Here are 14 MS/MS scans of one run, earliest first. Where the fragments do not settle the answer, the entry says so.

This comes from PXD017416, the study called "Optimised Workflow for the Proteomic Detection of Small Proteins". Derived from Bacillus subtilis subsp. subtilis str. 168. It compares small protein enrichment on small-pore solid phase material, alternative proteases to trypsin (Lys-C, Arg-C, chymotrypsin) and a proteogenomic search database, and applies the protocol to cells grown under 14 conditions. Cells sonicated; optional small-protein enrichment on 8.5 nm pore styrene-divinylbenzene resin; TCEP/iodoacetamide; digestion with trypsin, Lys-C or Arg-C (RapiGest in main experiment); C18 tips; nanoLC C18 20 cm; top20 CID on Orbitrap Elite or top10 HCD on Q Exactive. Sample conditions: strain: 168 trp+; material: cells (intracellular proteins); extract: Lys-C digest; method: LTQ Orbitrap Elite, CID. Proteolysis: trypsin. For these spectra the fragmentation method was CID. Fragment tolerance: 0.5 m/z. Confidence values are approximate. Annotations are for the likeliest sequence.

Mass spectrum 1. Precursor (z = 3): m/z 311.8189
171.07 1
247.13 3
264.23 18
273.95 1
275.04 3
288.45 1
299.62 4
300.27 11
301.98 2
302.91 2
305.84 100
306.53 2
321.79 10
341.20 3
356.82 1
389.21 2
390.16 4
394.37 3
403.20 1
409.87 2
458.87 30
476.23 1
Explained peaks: 341.20 (y3), 321.79 (y6(2+)), 275.04 (b2-17), 389.21 (b3-18), 390.16 (b3-17), 264.23 (y5(2+) or a2), 305.84 (prec-18(3+))
Putative peptide: QYDSVHGK
Match confidence: 0.99
Alternatives: n/a
Precursor error: -0.3 ppm
Explained intensity: 68%
Bond coverage: 2 of 7
Stretches of unproven order: Q1-Y2, D3-V5, H6-K8

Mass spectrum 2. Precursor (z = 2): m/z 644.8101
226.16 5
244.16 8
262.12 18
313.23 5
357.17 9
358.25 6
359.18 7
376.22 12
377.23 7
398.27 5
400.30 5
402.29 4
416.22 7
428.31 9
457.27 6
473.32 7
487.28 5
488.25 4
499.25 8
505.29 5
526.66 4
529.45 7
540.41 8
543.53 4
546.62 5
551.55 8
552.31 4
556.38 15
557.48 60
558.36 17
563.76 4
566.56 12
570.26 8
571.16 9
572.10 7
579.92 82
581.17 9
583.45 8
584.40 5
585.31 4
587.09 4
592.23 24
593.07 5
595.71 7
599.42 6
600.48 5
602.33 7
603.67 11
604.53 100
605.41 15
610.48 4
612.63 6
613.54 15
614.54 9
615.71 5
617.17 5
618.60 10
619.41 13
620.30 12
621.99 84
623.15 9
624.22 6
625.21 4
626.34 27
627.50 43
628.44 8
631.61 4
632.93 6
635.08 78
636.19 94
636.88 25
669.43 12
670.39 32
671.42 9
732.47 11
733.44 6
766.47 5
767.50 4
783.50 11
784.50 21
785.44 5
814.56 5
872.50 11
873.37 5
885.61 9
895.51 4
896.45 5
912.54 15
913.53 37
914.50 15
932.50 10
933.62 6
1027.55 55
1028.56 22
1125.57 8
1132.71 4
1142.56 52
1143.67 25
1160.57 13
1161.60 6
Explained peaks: 262.12 (y2), 376.22 (y3), 505.29 (y4), 619.41 (y5), 732.47 (y6), 932.50 (y8), 1132.71 (y10), 357.17 (b3), 428.31 (b4), 670.39 (b6), 784.50 (b7), 913.53 (b8), 1027.55 (b9), 1142.56 (b10), 244.16 (y2-18), 359.18 (y3-17), 487.28 (y4-18), 602.33 (y5-17), 766.47 (b7-18), 895.51 (b8-18), 896.45 (b8-17), 1125.57 (b10-17), 400.30 (a4), 636.19 (prec-18(2+)), 671.42 (b6 iso1), 733.44 (y6 iso1), 785.44 (b7 iso1), 933.62 (y8 iso1), 1028.56 (b9 iso1), 1143.67 (b10 iso1)
Putative peptide: RAEAQ(deam)INENDK
Match confidence: 0.90
Alternatives: RAEAQIN(deam)ENDK - 0.10
Precursor error: +0.1 ppm
Explained intensity: 34%
Bond coverage: 9 of 10
Stretches of unproven order: A2-E3

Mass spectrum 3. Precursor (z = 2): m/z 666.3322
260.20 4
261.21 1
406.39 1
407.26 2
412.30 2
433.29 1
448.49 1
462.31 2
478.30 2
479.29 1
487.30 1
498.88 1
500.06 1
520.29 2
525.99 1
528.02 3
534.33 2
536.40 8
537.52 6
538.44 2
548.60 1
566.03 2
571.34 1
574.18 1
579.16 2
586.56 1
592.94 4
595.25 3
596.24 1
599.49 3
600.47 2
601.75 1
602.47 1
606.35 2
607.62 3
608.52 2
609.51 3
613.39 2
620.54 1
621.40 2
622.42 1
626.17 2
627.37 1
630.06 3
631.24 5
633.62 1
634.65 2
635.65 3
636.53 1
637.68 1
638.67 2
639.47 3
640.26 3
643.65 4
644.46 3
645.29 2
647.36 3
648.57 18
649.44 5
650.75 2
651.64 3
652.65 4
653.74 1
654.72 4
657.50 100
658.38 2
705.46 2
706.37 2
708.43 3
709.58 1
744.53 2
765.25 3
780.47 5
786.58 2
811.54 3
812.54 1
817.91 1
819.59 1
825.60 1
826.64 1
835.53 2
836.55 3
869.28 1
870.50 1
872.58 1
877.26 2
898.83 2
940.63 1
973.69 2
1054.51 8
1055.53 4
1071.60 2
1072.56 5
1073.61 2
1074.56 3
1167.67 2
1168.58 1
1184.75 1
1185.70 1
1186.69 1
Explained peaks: 260.20 (y2), 609.51 (y5), 708.43 (y6), 836.55 (y7), 1074.56 (y9), 1072.56 (b9), 606.35 (b5-18), 705.46 (b6-18), 1054.51 (b9-18), 657.50 (prec-18(2+)), 709.58 (y6 iso1), 1073.61 (b9 iso1)
Putative peptide: EQTHQVFSN(deam)LK
Match confidence: 0.99
Alternatives: n/a
Precursor error: -1.4 ppm
Explained intensity: 41%
Bond coverage: 5 of 10
Stretches of unproven order: E1-Q2, T3-H4, F7-N9, L10-K11

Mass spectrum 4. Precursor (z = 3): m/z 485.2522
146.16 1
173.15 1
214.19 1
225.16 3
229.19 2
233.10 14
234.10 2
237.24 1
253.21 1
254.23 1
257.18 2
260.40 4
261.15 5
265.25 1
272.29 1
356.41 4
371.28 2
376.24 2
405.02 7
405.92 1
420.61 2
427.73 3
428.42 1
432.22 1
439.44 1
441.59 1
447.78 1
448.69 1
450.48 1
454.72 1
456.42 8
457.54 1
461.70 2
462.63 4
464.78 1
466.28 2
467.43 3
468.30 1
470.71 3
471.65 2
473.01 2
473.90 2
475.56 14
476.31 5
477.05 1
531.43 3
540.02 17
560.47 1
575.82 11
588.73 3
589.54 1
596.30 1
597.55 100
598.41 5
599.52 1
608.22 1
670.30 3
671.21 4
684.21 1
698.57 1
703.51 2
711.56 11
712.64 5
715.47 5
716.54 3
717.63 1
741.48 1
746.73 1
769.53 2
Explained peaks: 260.40 (y2), 531.43 (y5), 405.02 (y7(2+)), 540.02 (y10(2+)), 597.55 (y11(2+)), 261.15 (b2), 376.24 (b3), 233.10 (a2)
Putative peptide: (+26)-SFDGRGNYTLGIK
Match confidence: 0.70
Alternatives: something unlisted - 0.30

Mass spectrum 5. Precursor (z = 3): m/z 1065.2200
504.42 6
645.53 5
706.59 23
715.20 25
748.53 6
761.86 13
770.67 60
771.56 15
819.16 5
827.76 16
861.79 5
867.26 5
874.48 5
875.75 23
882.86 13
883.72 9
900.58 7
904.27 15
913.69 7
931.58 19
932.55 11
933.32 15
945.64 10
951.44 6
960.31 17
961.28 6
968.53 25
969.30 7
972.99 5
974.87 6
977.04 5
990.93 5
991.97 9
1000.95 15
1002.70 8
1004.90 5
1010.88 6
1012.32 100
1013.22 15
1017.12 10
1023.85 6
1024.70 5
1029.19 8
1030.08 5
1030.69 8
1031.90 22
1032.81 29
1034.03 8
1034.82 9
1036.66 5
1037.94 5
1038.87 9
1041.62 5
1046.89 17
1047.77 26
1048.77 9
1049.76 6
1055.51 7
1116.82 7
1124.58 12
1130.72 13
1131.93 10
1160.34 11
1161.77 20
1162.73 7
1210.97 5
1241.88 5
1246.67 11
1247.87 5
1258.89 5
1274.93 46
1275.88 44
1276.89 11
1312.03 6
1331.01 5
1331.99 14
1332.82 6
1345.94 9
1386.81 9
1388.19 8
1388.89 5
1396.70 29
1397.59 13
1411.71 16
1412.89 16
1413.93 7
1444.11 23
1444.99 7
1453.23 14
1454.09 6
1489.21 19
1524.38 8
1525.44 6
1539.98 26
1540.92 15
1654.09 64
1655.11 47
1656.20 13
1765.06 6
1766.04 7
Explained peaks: 945.64 (y9), 1130.72 (y11), 1258.89 (y12), 1386.81 (y14), 1444.11 (y15), 1654.09 (y17), 827.76 (y17(2+)), 1345.94 (y26(2+)), 504.42 (b4), 931.58 (b8), 1030.69 (b9), 1161.77 (b10), 1274.93 (b11), 1411.71 (b12), 706.59 (b12(2+)), 933.32 (b17(2+)), 968.53 (b18(2+)), 1032.81 (b19(2+)), 1396.70 (b26(2+)), 1453.23 (b27(2+)), 1489.21 (b28(2+)), 1524.38 (b29(2+)), 1241.88 (y12-17), 1539.98 (y16-17), 1765.06 (y18-18), 913.69 (b8-18), 932.55 (b8 iso1), 1162.73 (b10 iso1), 1412.89 (b12 iso1), 1444.99 (y15 iso1), 1655.11 (y17 iso1), 1766.04 (y18-18 iso1)
Putative peptide: RYALPNSEVMIHQ(deam)PLGGAQGQATEIEIAAK
Match confidence: 0.90
Alternatives: n/a
Precursor error: +4.5 ppm
Explained intensity: 41%
Bond coverage: 17 of 29
Stretches of unproven order: R1-L4, P5-E8, P14-L15, G20-Q21, A22-E26

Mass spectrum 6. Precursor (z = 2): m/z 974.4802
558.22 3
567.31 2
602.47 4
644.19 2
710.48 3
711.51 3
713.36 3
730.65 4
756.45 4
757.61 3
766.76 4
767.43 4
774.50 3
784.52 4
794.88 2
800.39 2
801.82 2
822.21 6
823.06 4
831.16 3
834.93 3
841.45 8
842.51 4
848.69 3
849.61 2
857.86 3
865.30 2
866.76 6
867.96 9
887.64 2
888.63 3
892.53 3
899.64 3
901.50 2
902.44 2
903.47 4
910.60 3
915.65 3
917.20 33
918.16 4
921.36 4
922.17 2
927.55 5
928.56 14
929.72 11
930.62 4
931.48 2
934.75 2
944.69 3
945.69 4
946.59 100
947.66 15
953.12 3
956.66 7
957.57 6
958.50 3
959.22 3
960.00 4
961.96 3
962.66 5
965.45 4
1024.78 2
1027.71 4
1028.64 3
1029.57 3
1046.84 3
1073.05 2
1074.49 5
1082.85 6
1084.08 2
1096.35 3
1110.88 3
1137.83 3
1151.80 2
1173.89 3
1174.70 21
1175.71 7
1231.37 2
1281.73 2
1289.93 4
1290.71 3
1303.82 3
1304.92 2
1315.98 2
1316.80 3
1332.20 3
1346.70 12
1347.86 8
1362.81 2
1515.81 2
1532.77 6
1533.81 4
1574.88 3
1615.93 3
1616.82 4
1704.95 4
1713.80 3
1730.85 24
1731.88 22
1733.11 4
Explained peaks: 784.52 (y7), 841.45 (y8), 928.56 (y9), 1174.70 (y11), 1346.70 (y13), 1532.77 (y14), 1731.88 (y16), 917.20 (y17(2+)), 921.36 (b8), 1730.85 (b16), 910.60 (y9-18), 842.51 (y8 iso1), 922.17 (b8 iso1), 1175.71 (y11 iso1), 1347.86 (y13 iso1), 1533.81 (y14 iso1)
Putative peptide: DTAQWGDFVSGPRVVDAK
Match confidence: 0.99
Alternatives: n/a
Precursor error: -1.4 ppm
Explained intensity: 31%
Bond coverage: 10 of 17
Stretches of unproven order: A3-Q4, G6-D7, P12-D16, A17-K18

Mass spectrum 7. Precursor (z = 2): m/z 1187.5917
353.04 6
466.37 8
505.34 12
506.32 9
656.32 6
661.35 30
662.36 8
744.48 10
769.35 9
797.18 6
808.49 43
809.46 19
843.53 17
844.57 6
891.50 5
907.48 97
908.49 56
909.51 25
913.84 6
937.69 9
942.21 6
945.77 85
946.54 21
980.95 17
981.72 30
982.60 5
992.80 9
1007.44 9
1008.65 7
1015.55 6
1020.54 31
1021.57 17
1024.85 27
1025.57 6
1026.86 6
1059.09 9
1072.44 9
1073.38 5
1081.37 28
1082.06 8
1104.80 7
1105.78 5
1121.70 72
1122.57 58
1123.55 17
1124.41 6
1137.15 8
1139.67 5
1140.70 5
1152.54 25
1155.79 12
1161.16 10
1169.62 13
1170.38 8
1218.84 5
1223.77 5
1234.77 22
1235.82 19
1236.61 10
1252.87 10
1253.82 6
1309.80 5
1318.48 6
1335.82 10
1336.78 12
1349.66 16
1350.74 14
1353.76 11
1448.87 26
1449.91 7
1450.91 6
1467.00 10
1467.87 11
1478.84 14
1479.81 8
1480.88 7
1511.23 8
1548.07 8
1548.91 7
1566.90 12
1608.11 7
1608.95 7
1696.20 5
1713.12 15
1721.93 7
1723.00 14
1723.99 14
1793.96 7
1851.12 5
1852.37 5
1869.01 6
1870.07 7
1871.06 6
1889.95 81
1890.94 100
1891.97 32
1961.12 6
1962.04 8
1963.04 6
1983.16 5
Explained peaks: 505.34 (y4), 661.35 (y6), 808.49 (y7), 907.48 (y8), 1020.54 (y9), 1121.70 (y10), 1234.77 (y11), 1349.66 (y12), 1478.84 (y13), 1723.00 (y15), 1793.96 (y16), 1890.94 (y17), 945.77 (y17(2+)), 1962.04 (y18), 981.72 (y18(2+)), 1025.57 (b10), 1467.87 (b14), 1566.90 (b15), 1870.07 (b18), 466.37 (b5-18), 1007.44 (b10-18), 1336.78 (b13-18), 662.36 (y6 iso1), 809.46 (y7 iso1), 908.49 (y8 iso1), 1021.57 (y9 iso1), 1122.57 (y10 iso1), 1235.82 (y11 iso1), 1350.74 (y12 iso1), 1479.81 (y13 iso1), 1723.99 (y15 iso1), 1871.06 (b18 iso1), 1891.97 (y17 iso1), 1963.04 (y18 iso1)
Putative peptide: VIISAPAN(deam)EEDITIVM(ox)GVNEDK
Match confidence: 0.85
Alternatives: something unlisted - 0.15
Precursor error: +2.8 ppm
Explained intensity: 57%
Bond coverage: 13 of 21
Stretches of unproven order: V1-S4, N8-E9, G17-V18, N19-K22

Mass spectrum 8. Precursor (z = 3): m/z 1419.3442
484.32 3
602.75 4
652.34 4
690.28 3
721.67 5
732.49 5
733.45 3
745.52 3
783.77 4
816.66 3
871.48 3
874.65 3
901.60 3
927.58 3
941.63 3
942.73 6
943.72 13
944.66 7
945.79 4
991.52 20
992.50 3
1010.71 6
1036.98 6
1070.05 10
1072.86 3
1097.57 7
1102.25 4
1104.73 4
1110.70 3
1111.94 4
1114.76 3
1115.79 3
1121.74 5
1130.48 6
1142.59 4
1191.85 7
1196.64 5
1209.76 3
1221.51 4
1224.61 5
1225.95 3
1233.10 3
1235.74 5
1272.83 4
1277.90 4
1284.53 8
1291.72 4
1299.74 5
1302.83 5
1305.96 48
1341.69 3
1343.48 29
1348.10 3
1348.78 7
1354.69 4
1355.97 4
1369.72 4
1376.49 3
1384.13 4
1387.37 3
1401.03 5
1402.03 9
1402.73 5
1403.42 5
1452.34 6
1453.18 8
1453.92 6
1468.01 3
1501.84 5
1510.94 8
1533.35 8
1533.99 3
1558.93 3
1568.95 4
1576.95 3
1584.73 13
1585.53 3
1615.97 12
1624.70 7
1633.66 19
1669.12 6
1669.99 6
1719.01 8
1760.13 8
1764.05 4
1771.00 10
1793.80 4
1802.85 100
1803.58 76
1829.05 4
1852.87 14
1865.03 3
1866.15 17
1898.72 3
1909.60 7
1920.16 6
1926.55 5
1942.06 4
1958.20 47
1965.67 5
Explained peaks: 991.52 (y7), 1104.73 (y8), 1191.85 (y9), 1468.01 (y11), 1510.94 (y24(2+)), 1719.01 (y28(2+)), 1802.85 (y30(2+)), 1958.20 (y33(2+)), 1305.96 (y33(3+)), 1343.48 (y34(3+)), 1576.95 (b28(2+)), 1633.66 (b29(2+)), 1829.05 (y14-18), 1072.86 (b11-17), 1453.18 (b14 or y23(2+)), 992.50 (y7 iso1)
Putative peptide: EVLPNVPAVAVFDTAFHQTM(ox)PEQ(deam)SYLYSLPYEYYEK
Match confidence: 0.75
Alternatives: something unlisted - 0.25

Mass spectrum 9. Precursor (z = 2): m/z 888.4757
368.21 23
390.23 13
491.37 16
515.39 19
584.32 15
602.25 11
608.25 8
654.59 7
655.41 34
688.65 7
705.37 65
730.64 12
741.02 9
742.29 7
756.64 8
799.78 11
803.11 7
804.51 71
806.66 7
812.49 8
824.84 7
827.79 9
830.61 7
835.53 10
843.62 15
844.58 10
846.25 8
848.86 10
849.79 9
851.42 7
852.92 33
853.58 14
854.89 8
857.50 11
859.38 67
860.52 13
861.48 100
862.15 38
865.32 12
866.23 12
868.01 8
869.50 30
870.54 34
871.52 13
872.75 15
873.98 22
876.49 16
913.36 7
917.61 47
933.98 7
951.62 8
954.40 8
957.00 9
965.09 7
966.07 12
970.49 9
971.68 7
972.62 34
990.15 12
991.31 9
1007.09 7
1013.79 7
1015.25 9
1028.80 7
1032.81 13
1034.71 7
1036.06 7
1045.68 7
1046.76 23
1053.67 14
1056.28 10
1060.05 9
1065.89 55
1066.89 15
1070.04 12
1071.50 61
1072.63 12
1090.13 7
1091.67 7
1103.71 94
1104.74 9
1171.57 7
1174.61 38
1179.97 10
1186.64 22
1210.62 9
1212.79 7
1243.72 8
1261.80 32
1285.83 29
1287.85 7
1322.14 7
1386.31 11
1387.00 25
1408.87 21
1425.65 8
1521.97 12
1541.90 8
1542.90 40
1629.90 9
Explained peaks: 390.23 (y4), 491.37 (y5), 705.37 (y7), 804.51 (y8), 917.61 (y9), 1046.76 (y10), 1103.71 (y11), 1174.61 (y12), 1261.80 (y13), 1408.87 (y14), 1521.97 (y15), 368.21 (b3), 515.39 (b4), 602.25 (b5), 730.64 (b7), 859.38 (b8), 972.62 (b9), 1071.50 (b10), 1186.64 (b11), 1285.83 (b12), 1387.00 (b13), 1542.90 (b15), 1629.90 (b16), 1028.80 (y10-18), 1243.72 (y13-18), 584.32 (b5-18), 655.41 (b6-18), 1053.67 (b10-18), 860.52 (b8 iso1), 1072.63 (b10 iso1), 1104.74 (y11 iso1)
Putative peptide: (+26)-VEIFSAGEIVDVTGVSK
Match confidence: 0.90
Alternatives: n/a
Precursor error: +0.9 ppm
Explained intensity: 51%
Bond coverage: 14 of 16
Stretches of unproven order: V1-E2, G14-V15

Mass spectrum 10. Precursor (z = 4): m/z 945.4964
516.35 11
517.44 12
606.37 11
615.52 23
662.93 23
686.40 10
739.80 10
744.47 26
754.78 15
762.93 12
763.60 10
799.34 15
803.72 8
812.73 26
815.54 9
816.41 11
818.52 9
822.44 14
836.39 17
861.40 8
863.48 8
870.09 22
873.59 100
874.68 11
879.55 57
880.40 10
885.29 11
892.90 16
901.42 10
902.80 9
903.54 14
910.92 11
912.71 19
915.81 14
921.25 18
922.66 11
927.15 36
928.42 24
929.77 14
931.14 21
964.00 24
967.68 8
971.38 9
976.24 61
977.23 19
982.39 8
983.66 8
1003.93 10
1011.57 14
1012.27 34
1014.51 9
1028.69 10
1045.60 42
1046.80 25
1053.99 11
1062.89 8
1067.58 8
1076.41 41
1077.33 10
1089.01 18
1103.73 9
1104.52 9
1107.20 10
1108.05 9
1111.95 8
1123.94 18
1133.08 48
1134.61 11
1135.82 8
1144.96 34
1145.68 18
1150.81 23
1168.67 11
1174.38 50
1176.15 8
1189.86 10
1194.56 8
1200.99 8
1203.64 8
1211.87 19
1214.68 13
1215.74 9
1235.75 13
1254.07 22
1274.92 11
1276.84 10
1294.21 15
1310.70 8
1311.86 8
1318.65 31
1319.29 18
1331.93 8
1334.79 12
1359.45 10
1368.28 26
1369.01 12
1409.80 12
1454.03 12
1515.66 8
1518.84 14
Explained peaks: 516.35 (y5), 615.52 (y6), 744.47 (y7), 873.59 (y8), 1045.60 (y10), 1144.96 (y11), 879.55 (y16(2+)), 1334.79 (y25(2+)), 816.41 (b8), 1014.51 (b10), 812.73 (b16(2+)), 870.09 (b17(2+)), 976.24 (b19(2+)), 1011.57 (b20(2+)), 1076.41 (b21(2+)), 1133.08 (b22(2+)), 1189.86 (b23(2+)), 1254.07 (b24(2+)), 1318.65 (b25(2+)), 1454.03 (b28(2+)), 874.68 (y8 iso1)
Putative peptide: LN(deam)GGAM(ox)RVPTPNVSLVDLVAELNQEVTAEEVNAALK
Match confidence: 0.90
Alternatives: n/a
Precursor error: +2.8 ppm
Explained intensity: 37%
Bond coverage: 17 of 35
Stretches of unproven order: L1-V8, P9-T10, N12-V16, L18-V19, T27-A28, N32-K36

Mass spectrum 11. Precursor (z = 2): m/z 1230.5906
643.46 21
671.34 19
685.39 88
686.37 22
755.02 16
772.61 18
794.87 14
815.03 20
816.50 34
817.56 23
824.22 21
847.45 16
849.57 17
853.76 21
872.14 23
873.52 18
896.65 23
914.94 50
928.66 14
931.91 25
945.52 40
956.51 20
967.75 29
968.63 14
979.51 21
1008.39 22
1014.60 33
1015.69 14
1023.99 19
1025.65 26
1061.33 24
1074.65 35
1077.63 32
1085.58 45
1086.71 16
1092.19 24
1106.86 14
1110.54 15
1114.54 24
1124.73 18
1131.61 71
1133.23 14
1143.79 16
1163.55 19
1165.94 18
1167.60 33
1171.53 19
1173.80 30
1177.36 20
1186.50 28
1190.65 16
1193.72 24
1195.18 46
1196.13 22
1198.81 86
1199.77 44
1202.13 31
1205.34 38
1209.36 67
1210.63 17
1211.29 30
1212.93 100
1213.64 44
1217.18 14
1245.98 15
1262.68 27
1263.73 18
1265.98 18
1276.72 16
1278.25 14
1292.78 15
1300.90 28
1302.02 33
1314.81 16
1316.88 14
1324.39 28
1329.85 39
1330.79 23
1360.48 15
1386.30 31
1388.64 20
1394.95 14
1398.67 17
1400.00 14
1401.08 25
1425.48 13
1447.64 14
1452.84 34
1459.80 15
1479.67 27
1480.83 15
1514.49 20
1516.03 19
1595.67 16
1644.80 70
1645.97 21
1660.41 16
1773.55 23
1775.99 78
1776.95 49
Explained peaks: 685.39 (y7), 816.50 (y8), 945.52 (y9), 1074.65 (y10), 1131.61 (y11), 1262.68 (y12), 956.51 (b9), 1085.58 (b10), 1198.81 (b11), 1329.85 (b12), 1644.80 (b15), 1775.99 (b16), 928.66 (y9-17 or a9), 686.37 (y7 iso1), 817.56 (y8 iso1), 1086.71 (b10 iso1), 1199.77 (b11 iso1), 1263.73 (y12 iso1), 1330.79 (b12 iso1), 1645.97 (b15 iso1), 1776.95 (b16 iso1)
Putative peptide: (+26)-DMGIALEEAELMGEEMPGLSLAK
Match confidence: 0.40
Alternatives: something unlisted - 0.60

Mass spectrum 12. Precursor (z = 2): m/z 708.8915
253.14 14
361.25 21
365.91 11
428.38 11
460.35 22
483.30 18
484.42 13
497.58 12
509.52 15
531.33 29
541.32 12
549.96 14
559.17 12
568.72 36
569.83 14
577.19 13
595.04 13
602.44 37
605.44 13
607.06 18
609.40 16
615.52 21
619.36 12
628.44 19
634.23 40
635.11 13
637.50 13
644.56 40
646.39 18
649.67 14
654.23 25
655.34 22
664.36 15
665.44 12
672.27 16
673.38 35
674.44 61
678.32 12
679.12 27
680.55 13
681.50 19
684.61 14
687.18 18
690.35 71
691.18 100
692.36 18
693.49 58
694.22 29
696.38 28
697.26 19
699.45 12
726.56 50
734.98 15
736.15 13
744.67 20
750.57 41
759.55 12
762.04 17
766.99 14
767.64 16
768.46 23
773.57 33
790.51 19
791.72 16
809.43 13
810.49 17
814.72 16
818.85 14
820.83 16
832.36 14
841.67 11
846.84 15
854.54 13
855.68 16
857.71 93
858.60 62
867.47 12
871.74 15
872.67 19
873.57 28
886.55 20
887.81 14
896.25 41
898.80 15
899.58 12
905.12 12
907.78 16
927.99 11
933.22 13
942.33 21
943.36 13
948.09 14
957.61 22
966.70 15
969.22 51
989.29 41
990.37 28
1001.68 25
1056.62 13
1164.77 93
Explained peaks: 361.25 (y3), 460.35 (y4), 674.44 (y6), 773.57 (y7), 886.55 (y8), 1001.68 (y9), 1164.77 (y10), 531.33 (b4), 644.56 (b5), 957.61 (b8)
Putative peptide: (+26)-IIYDLVDVVEGR
Match confidence: 0.85
Alternatives: something unlisted - 0.15
Precursor error: +1.7 ppm
Explained intensity: 16%
Bond coverage: 7 of 11
Stretches of unproven order: I1-I2, D7-V8, E10-R12

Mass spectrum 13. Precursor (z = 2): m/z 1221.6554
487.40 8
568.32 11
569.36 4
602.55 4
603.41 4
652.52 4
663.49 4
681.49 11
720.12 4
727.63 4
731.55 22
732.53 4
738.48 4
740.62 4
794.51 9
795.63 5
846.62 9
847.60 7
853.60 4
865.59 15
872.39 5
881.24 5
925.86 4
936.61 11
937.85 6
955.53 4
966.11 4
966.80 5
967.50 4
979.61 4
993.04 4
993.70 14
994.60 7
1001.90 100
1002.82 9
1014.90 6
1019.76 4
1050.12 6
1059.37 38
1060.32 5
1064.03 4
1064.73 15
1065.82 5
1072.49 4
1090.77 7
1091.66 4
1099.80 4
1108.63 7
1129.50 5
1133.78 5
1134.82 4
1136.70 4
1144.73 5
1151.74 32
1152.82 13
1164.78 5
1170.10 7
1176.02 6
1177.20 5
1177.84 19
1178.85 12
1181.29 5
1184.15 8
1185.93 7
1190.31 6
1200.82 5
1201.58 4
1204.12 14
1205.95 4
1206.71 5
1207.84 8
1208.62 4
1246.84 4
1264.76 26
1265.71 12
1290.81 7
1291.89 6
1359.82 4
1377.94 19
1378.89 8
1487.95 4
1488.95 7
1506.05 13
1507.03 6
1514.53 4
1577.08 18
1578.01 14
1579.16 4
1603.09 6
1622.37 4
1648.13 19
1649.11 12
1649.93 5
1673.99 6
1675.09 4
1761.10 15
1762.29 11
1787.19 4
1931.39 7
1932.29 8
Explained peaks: nothing assigned
Putative peptide: none found

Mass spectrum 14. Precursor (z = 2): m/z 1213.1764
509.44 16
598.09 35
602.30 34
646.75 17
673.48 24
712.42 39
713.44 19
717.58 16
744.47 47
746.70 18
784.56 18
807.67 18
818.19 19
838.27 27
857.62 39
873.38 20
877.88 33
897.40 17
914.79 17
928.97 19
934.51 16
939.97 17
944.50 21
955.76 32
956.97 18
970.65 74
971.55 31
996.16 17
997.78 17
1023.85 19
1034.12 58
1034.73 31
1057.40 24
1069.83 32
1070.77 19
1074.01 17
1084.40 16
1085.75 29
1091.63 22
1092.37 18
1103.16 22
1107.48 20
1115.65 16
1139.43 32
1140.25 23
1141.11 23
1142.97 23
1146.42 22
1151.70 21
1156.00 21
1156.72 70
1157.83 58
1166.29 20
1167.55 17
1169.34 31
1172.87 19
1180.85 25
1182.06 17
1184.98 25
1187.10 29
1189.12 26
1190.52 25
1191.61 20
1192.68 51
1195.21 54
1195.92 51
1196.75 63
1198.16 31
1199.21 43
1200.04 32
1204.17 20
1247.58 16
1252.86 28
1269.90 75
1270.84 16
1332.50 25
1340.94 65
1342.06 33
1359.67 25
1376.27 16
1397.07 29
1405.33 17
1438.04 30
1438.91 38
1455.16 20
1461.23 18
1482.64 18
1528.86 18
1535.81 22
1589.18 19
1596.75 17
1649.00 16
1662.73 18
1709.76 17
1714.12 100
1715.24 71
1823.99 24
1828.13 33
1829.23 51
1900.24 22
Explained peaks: 602.30 (y6), 673.48 (y7), 744.47 (y8), 857.62 (y9), 970.65 (y10), 1069.83 (y11), 1269.90 (y13), 1340.94 (y14), 1714.12 (y17), 1828.13 (y18), 914.79 (y18(2+)), 1034.12 (y21(2+)), 712.42 (b7), 1085.75 (b10), 1823.99 (b18), 1252.86 (y13-17), 944.50 (a9), 1156.72 (y12 or b11), 1204.17 (prec-18(2+)), 713.44 (b7 iso1), 971.55 (y10 iso1), 1070.77 (y11 iso1), 1270.84 (y13 iso1), 1342.06 (y14 iso1), 1715.24 (y17 iso1)
Putative peptide: (cam)-SVDPAANPYLALSVLLAAGLDGIK
Match confidence: 0.70
Alternatives: something unlisted - 0.30